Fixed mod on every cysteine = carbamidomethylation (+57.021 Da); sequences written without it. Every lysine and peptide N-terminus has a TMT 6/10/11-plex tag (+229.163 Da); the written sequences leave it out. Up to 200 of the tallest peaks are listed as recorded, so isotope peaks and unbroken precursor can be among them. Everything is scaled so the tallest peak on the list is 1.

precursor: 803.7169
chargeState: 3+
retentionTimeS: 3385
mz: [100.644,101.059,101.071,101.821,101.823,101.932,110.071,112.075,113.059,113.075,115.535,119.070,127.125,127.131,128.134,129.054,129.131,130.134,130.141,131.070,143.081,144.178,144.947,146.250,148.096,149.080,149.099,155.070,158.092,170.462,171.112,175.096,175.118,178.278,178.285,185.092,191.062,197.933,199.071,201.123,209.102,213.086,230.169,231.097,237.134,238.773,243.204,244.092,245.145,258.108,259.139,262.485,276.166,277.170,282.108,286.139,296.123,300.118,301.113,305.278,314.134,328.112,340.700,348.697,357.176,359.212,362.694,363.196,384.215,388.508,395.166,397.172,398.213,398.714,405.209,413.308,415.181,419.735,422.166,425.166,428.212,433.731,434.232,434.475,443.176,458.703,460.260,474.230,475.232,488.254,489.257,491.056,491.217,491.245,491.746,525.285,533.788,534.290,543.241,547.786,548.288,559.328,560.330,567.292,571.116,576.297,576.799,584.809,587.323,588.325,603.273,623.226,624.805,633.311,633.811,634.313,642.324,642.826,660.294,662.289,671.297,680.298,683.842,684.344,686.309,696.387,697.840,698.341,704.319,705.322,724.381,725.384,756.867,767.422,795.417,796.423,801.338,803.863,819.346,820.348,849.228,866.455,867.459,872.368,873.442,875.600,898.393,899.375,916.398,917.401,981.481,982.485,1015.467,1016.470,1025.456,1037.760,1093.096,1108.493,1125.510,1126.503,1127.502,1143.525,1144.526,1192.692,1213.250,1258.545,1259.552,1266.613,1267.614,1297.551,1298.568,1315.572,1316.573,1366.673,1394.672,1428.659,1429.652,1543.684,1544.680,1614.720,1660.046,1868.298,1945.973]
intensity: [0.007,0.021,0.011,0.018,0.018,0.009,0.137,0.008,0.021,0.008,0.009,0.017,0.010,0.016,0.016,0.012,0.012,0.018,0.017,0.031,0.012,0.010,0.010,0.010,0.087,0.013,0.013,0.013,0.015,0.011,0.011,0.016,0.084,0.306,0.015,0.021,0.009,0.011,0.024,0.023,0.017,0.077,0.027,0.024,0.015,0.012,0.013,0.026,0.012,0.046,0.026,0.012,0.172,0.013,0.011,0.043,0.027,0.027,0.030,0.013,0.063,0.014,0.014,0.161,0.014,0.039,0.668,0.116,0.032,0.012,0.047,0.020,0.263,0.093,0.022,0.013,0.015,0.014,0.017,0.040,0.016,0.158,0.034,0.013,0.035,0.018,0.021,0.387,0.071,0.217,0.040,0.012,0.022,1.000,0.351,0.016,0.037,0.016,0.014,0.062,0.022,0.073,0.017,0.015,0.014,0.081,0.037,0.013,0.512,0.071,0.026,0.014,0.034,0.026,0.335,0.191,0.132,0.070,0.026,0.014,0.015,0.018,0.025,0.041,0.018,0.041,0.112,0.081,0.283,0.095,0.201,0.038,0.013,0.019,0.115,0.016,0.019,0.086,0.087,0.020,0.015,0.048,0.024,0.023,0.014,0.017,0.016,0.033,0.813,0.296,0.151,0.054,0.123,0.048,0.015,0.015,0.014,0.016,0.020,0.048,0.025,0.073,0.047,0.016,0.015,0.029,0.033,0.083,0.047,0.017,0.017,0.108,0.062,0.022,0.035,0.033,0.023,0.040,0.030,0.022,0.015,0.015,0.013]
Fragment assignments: imm(Q) at 101.071, imm(H) at 110.071, tag reporter at 127.125, tag reporter at 127.131, tag reporter at 128.134, tag reporter at 129.131, tag reporter at 130.134, tag reporter at 130.141, int(AA) at 143.081, y1-NH3 at 158.092, int(LG) at 171.112, y1 at 175.118, int(PD-CO) at 185.092, int(ES[-18.0106]) at 199.071, int(HA) at 209.102, int(PD) at 213.086, cleaved tag at 230.169, int(TE) at 231.097, int(VH) at 237.134, int(DQ) at 244.092, int(AAD) at 258.108, y2-NH3 at 259.139, y2 at 276.166, y2 13C at 277.170, int(TES[-18.0106]-H2O) at 282.108, int(DLG) at 286.139, int(PDT-H2O) at 296.123, int(TES[-18.0106]) at 300.118, int(GDQ) at 301.113, int(PDT) at 314.134, int(ES[-18.0106]E) at 328.112, int(ADLG) at 357.176, b1 at 359.212, b4++ at 362.694, b4++ 13C at 363.196, int(HAAD) at 395.166, b5++ at 398.213, b5++ 13C at 398.714, y3 at 405.209, b6++ at 433.731, b6++ 13C at 434.232, int(PDTE) at 443.176, y8++ at 458.703, a2 at 460.260, y4 at 474.230, y4 13C at 475.232, b2 at 488.254, b2 13C at 489.257, b7++ at 491.245, b7++ 13C at 491.746, b8++ at 547.786, b8++ 13C at 548.288, a3 at 559.328, a3 13C at 560.330, b9-H2O++ at 567.292, b9++ at 576.297, b9++ 13C at 576.799, b3 at 587.323, b3 13C at 588.325, y5 at 603.273, b10-H2O++ at 624.805, b10++ at 633.811, b10++ 13C at 634.313, y6-H2O at 686.309, a4 at 696.387, b11++ at 697.840, b11++ 13C at 698.341, y6 at 704.319, y6 13C at 705.322, b4 at 724.381, b4 13C at 725.384, a5 at 767.422, b5 at 795.417, b5 13C at 796.423, y7-H2O at 801.338, y7 at 819.346, y7 13C at 820.348, b6 at 866.455, b6 13C at 867.459, y8-H2O at 898.393, y8-NH3 at 899.375, y8 at 916.398, y8 13C at 917.401, b7 at 981.481, b7 13C at 982.485, y9 at 1015.467, y9 13C at 1016.470, y10-H2O at 1125.510, y10-NH3 at 1126.503, y10-NH3 13C at 1127.502, y10 at 1143.525, y10 13C at 1144.526, y11 at 1258.545, y11 13C at 1259.552, b10 at 1266.613, b10 13C at 1267.614, y12-H2O at 1297.551, y12 at 1315.572, y12 13C at 1316.573, a11 at 1366.673, b11 at 1394.672, y13 at 1428.659, y13 13C at 1429.652, y14 at 1543.684, y14 13C at 1544.680, y15 at 1614.720
Sequence: EEVHAADLGDQVPDTES[-18.0106]ETR
Estimated confidence: 85%
Also possible: something unlisted (prob. 15%)
Calculated monoisotopic mass: 2408.1295 Da | Precursor mass error: -0.2 ppm | Explained intensity: 83% | Bonds covered: 19 of 19 | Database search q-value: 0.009 | Protein match: Complement C3 (C3, A0A8C0NYP3) | Order not shown by the fragments: none

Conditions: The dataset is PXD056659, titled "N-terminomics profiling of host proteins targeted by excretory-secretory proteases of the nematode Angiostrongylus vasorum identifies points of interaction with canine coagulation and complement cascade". Species in the dataset: Canis lupus familiaris and Angiostrongylus vasorum. Conditions of this sample: material: serum; health: healthy; tmt channels: Angiostrongylus vasorum ESP-treated and PBS control, 5 dogs each; extract: post-polymer N-terminal peptides (TAILS). Enzyme: trypsin. MS instrument: Orbitrap Fusion Lumos | fragmentation: HCD.